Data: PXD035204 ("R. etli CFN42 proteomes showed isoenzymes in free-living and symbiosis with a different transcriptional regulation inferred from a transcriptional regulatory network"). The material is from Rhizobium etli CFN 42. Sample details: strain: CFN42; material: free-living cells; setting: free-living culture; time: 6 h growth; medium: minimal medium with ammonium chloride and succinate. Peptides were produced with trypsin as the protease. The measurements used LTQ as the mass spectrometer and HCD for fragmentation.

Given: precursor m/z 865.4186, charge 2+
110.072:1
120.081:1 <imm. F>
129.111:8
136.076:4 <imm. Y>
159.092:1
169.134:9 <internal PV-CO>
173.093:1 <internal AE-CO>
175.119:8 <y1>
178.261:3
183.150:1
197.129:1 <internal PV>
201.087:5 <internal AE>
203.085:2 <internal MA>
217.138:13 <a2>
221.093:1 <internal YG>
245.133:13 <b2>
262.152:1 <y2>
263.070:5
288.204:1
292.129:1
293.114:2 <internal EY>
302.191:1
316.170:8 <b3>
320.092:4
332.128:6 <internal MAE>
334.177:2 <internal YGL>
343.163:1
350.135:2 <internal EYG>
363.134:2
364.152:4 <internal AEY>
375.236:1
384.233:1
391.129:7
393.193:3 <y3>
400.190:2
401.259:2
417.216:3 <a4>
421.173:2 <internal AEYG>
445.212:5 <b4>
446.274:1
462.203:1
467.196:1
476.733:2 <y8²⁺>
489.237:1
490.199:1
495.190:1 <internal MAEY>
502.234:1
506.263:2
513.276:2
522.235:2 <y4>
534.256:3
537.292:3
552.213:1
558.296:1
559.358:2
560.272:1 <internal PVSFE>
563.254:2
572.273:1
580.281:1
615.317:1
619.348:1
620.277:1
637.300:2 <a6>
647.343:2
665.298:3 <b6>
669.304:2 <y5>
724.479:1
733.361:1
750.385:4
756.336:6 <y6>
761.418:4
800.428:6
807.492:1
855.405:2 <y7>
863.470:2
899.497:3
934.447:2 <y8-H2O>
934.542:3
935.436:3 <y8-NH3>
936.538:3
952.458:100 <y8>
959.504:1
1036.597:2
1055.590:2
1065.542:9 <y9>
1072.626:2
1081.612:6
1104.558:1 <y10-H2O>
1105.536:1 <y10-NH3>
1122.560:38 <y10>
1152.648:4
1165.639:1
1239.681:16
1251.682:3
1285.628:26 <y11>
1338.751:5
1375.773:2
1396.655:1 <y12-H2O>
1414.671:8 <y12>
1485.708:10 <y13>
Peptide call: LMAEYGLPVSFEMSR
Reliability: very strong
Calculated monoisotopic mass: 1728.8215 Da
Bond coverage: 13 of 14
Order not fixed by the main ion series: L1-M2